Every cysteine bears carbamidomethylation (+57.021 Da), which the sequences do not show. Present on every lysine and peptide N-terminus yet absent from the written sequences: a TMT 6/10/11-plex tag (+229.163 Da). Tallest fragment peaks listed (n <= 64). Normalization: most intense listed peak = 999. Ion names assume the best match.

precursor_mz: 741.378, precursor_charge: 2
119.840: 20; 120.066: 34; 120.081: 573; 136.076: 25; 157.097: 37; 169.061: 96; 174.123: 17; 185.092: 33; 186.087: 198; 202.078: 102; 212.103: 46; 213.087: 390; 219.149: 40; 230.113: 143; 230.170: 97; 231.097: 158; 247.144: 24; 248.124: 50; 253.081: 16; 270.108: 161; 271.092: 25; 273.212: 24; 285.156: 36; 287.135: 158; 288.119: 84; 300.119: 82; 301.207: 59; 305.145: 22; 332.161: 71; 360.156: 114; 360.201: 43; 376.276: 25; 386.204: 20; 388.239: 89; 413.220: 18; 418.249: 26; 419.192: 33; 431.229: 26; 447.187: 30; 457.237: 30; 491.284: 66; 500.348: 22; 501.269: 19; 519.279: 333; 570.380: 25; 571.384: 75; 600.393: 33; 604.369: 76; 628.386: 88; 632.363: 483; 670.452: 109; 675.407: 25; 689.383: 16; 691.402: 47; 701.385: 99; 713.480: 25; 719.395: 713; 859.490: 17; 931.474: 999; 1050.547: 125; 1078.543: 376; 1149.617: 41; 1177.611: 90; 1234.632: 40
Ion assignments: y1 at 120.066; immonium F at 120.081; VG internal at 157.097; SP internal at 185.092; GQ internal at 186.087; PD internal at 213.087; FV-CO internal at 219.149; y2-H2O at 230.113; tag ion at 230.170; y2-NH3 at 231.097; FV internal at 247.144; y2 at 248.124; a1 at 273.212; VGQ internal at 285.156; y3-H2O at 287.135; y3-NH3 at 288.119; SPD internal at 300.119; b1 at 301.207; y3 at 305.145; SMI internal at 332.161; PDF internal at 360.156; y4-H2O at 386.204; b2 at 388.239; SMIS internal at 419.192; SPDF internal at 447.187; a3 at 491.284; b3-H2O at 501.269; b3 at 519.279; a4 at 604.369; b4 at 632.363; a5 at 691.402; b5-H2O at 701.385; b5 at 719.395; b7 at 931.474; a8 at 1050.547; b8 at 1078.543; a9 at 1149.617; b9 at 1177.611; b10 at 1234.632
Candidate: ASMISPDFVGQT, probability 0.99
PTMs: only the fixed ones
Monoisotopic mass: 1480.7435 Da
Peptide ends: one end was not made by the enzyme

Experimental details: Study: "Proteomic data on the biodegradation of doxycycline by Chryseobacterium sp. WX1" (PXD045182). Source organism: Chryseobacterium sp. P567. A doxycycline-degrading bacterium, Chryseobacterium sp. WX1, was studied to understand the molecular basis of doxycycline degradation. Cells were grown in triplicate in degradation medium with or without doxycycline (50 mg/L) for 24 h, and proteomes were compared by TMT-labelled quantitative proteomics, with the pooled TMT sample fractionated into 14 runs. Sample conditions: strain: WX1; material: cells; time: 24 h; medium: doxycycline degradation medium. Digestion enzyme: trypsin. Setup: Orbitrap Exploris 480, HCD.